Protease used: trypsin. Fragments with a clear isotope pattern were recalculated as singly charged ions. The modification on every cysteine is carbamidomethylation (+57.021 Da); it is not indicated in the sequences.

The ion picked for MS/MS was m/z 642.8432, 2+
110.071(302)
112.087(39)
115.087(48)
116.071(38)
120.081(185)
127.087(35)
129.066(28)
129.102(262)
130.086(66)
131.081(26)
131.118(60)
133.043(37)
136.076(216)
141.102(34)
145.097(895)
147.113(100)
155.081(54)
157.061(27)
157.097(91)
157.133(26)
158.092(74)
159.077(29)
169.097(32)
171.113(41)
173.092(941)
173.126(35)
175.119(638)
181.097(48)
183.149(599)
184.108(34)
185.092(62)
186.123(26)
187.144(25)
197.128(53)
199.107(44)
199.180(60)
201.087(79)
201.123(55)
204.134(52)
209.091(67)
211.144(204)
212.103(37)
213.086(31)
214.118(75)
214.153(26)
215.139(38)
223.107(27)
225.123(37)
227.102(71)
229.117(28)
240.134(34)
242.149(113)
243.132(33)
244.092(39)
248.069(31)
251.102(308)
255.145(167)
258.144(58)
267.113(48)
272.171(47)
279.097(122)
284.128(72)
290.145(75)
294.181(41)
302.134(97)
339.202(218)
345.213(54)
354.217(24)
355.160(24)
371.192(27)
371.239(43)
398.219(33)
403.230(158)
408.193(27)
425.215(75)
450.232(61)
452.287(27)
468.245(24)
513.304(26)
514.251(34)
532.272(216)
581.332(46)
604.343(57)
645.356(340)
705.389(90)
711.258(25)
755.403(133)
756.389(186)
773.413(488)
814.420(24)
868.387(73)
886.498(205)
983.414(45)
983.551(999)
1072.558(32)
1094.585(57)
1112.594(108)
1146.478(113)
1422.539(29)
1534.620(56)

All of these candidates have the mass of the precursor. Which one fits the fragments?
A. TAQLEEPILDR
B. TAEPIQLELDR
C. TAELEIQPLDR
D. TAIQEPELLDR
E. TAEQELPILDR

Option B. Tally of matched b and y ions: 5 for A, 11 for B, 7 for C, 6 for D and 7 for E.

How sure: very high
Marked peaks:
mz,ion
175.119,y1
290.145,y2
403.230,y3
532.272,y4
645.356,y5
773.413,y6
886.498,y7
983.551,y8
1112.594,y9
173.092,b2
302.134,b3
158.092,y1-NH3
755.403,y6-H2O
756.389,y6-NH3
1094.585,y9-H2O
155.081,b2-H2O
145.097,a2
183.149,int. PI-CO
199.107,int. EP-CO
201.087,int. AE
201.123,int. LD-CO
209.091,int. EP-H2O
211.144,int. PI
214.153,int. IQ-CO
215.139,int. LE-CO
225.123,int. LE-H2O
227.102,int. EP
229.117,int. LD
242.149,int. IQ
243.132,int. LE
339.202,int. PIQ
371.192,int. QLE
452.287,int. PIQL
468.245,int. EPIQ
581.332,int. PIQLE
112.087,imm R-NH3